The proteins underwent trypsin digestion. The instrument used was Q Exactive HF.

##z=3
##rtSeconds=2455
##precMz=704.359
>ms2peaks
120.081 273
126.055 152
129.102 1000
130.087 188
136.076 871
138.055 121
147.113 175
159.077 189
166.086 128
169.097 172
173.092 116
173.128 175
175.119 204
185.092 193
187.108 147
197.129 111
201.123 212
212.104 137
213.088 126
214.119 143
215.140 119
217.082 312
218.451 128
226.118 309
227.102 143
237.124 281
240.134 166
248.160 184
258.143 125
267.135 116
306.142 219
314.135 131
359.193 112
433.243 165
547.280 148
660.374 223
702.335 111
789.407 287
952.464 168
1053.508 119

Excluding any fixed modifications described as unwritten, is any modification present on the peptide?
Nope.

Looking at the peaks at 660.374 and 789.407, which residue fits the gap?
A difference of 129.033 is observed; it matches glutamate (E), residue mass 129.043.

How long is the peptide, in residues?
Residues: 20.

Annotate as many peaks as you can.
129.102 = y1-H2O, 130.087 = y1-NH3, 136.076 = Y immonium, 147.113 = y1, 214.119 = b2, 240.134 = internal-VTG-H2O, 248.160 = y2, 258.143 = internal-VTG, 359.193 = y3-NH3, 433.243 = y4, 547.280 = y5, 660.374 = y6, 702.335 = b7, 789.407 = y7, 952.464 = y8, 1053.508 = y9

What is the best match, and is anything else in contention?
1) VNKSGDTVTGVTYELNGQTK	99%

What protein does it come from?
fumarate reductase (NADH) (IFM46972_05653, A0A8H3NR84, Aspergillus udagawae), residues 166 to 185; it is shared, with other genes numbering 3.

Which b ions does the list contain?
b2 and b7.